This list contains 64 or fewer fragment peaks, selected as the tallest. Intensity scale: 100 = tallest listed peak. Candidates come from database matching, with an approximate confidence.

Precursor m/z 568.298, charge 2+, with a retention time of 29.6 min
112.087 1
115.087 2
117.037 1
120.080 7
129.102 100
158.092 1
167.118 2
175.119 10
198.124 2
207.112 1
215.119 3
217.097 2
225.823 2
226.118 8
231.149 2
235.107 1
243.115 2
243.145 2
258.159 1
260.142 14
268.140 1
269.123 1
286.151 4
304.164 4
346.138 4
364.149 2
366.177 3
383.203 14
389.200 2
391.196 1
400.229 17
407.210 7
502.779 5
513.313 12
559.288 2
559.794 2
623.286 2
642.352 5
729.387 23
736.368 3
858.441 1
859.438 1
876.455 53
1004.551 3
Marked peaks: immonium R-NH3 (112.087); immonium F (120.080); y1-NH3 (158.092); y1 (175.119); int. PQ-CO (198.124); int. FS-CO (207.112); int. FS-H2O (217.097); int. PQ (226.118); int. FS (235.107); b2-NH3 (243.115); b2 (260.142); y2-NH3 (286.151); int. FSE-H2O (346.138); int. FSE (364.149); y3-NH3 (383.203); b3-H2O (389.200); y3 (400.229); b3 (407.210); y8²⁺ (502.779); y4 (513.313); prec-H2O²⁺ (559.288); b5 (623.286); y5 (642.352); y6 (729.387); b6 (736.368); y7-H2O (858.441); y7-H2O+i (859.438); y7 (876.455); y8 (1004.551)
Match: MKFSEIPQR - 99%
Modifications: none
Molecular formula: C50H82N14O14S
Matched intensity: 62%
Bond coverage: 7 of 8
Protein match: SWI/SNF-related matrix-associated actin-dependent regulator of chromatin subfamily D member 1 (SMARCD1, Q96GM5)
Precursor neutral mass: 1134.581 Da

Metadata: The sample was sourced from Homo sapiens. Conditions of this sample: strain: Expi293F; material: purified recombinant PBAF complex bound to acetylated nucleosome; treatment: DSS cross-linking with ADP-BeF3. The digesting enzyme was trypsin. These are HCD spectra acquired on Q Exactive.